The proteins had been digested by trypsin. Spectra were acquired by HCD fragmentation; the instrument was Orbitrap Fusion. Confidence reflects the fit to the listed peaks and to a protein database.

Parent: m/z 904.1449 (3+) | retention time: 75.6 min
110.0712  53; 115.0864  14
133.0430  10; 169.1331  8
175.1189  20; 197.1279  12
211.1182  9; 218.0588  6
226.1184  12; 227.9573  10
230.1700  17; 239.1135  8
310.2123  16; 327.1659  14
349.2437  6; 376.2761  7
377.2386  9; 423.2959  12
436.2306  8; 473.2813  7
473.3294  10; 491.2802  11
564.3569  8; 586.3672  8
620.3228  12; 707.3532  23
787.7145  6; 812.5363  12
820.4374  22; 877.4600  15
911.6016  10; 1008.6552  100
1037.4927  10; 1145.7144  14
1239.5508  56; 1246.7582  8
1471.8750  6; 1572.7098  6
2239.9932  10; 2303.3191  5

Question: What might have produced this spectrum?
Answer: {"[TMT6plex]-FNESLGC[Carbamidomethyl]SDPQTHPVLIIGQLR": 0.99}

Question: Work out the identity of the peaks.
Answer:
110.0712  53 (imm. H); 115.0864  14 (unassigned)
133.0430  10 (imm. C(cam)); 169.1331  8 (int(PV-CO))
175.1189  20 (y1); 197.1279  12 (int(PV))
211.1182  9 (int(TH-CO)); 218.0588  6 (int(GC[Carbamidomethyl]))
226.1184  12 (int(PQ)); 227.9573  10 (unassigned)
230.1700  17 (tag ion); 239.1135  8 (int(TH))
310.2123  16 (int(PVL)); 327.1659  14 (int(PQT))
349.2437  6 (a1); 376.2761  7 (unassigned)
377.2386  9 (b1); 423.2959  12 (int(PVLI))
436.2306  8 (unassigned); 473.2813  7 (y4)
473.3294  10 (unassigned); 491.2802  11 (b2)
564.3569  8 (unassigned); 586.3672  8 (y5)
620.3228  12 (b3); 707.3532  23 (b4)
787.7145  6 (unassigned); 812.5363  12 (y7)
820.4374  22 (b5); 877.4600  15 (b6)
911.6016  10 (y8); 1008.6552  100 (y9)
1037.4927  10 (b7); 1145.7144  14 (y10)
1239.5508  56 (b9); 1246.7582  8 (y11)
1471.8750  6 (y13); 1572.7098  6 (unassigned)
2239.9932  10 (unassigned); 2303.3191  5 (unassigned)

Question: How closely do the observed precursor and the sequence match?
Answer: Compared with the calculated m/z (904.1443), the error amounts to +0.6 ppm.

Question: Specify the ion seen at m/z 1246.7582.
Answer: The peak at m/z 1246.7582 is assigned to y11, which represents the last 11 residues (THPVLIIGQLR), charge 1+.